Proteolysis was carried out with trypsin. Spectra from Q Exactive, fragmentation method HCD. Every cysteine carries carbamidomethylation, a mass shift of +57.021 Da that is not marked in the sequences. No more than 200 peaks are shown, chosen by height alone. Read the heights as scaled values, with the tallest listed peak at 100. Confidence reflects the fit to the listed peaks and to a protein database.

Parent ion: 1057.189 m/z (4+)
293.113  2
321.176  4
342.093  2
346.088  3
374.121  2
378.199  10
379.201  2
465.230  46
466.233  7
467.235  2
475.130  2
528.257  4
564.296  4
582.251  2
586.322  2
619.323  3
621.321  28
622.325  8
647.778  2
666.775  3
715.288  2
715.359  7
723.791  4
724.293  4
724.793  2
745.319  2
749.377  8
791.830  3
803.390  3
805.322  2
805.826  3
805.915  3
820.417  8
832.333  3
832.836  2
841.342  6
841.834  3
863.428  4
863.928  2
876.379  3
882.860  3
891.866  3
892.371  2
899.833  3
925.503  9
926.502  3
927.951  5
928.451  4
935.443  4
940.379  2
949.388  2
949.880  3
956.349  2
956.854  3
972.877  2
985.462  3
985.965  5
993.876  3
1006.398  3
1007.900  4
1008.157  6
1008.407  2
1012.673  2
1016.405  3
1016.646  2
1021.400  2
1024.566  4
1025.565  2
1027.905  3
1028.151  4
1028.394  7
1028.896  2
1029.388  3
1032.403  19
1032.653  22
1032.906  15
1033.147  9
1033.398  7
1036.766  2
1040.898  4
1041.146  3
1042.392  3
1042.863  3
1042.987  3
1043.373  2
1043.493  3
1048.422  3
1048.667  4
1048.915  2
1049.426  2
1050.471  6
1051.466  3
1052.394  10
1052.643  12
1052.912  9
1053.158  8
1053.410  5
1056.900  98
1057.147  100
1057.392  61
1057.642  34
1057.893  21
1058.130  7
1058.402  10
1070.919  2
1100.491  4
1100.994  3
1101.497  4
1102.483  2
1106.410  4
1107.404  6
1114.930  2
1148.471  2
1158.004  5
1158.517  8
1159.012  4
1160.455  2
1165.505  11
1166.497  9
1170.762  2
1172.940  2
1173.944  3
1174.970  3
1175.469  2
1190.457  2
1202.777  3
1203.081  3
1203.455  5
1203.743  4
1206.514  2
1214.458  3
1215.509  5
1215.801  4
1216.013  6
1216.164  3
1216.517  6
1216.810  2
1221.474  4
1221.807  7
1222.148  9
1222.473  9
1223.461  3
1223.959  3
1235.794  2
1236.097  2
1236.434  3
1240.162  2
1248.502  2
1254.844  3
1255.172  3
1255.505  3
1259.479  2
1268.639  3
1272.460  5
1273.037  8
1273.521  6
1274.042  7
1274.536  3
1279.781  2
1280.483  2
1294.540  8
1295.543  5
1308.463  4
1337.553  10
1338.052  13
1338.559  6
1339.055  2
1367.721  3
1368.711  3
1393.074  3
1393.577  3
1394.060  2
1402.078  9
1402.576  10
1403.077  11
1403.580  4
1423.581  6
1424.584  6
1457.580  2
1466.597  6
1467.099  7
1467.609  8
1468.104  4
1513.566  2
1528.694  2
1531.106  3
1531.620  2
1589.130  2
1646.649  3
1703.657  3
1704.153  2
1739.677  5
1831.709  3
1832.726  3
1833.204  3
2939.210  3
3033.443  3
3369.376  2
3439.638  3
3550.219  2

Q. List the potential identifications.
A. KLQTDEPIVEDVKDDEDDDDDDEEEEDDDAQGVSGSSK (99%)

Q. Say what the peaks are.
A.
y3: 321.18
int. DDD: 346.09
int. DEE: 374.12
y4: 378.20
y4+i: 379.20
y5: 465.23
y5+i: 466.23
y5+2i: 467.24
int. DDED: 475.13
y6: 564.30
b5: 586.32
y7: 621.32
y7+i: 622.33
y13^2: 647.78
b6: 715.36
y8: 749.38
y9-NH3: 803.39
b14^2: 805.92
y9: 820.42
y16-H2O^2: 832.33
y16-H2O^2+i: 832.84
y16^2: 841.34
b15^2: 863.43
b15^2+i: 863.93
b8: 925.50
b8+i: 926.50
b16^2: 927.95
b16^2+i: 928.45
y10: 935.44
y18^2: 956.35
y18^2+i: 956.85
b17^2: 985.46
b17^2+i: 985.97
b9: 1024.57
b9+i: 1025.57
b18^2: 1042.99
b18^2+i: 1043.49
y11: 1050.47
y11+i: 1051.47
p-NH3^4: 1052.91
p-NH3^4+i: 1053.16
p-NH3^4+2i: 1053.41
b19^2: 1100.49
b19^2+i: 1100.99
b19^2+2i: 1101.50
y12-NH3: 1148.47
b20^2: 1158.00
y12: 1165.51
b21-H2O^2: 1206.51
b21^2: 1215.51
b21^2+i: 1216.01
b21^2+2i: 1216.52
b32^3: 1221.47
b32^3+i: 1221.81
b32^3+2i: 1222.15
b32^3+3i: 1222.47
b11: 1268.64
b22^2: 1273.04
y13: 1294.54
y13+i: 1295.54
y24^2: 1308.46
b23^2: 1337.55
b23^2+i: 1338.05
b23^2+2i: 1338.56
b23^2+3i: 1339.06
b12: 1367.72
b24-H2O^2: 1393.07
b24-H2O^2+i: 1393.58
b24^2: 1402.08
b24^2+i: 1402.58
b24^2+2i: 1403.08
b24^2+3i: 1403.58
y14: 1423.58
y14+i: 1424.58
b25-H2O^2: 1457.58
b25^2: 1466.60
b25^2+i: 1467.10
b25^2+2i: 1467.61
b25^2+3i: 1468.10
b26^2: 1531.11
b26^2+i: 1531.62
b29^2: 1703.66
b29^2+i: 1704.15
b32^2: 1831.71

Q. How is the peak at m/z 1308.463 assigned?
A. The ion y24^2 accounts for m/z 1308.463: the last 24 residues (DEDDDDDDEEEEDDDAQGVSGSSK), charge 2+.

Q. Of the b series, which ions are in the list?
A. b5, b6, b8, b9, b11, b12, b14, b15, b16, b17, b18, b19, b20, b21, b22, b23, b24, b25, b26, b29 and b32.

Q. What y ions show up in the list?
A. y3, y4, y5, y6, y7, y8, y9, y10, y11, y12, y13, y14, y16, y18 and y24.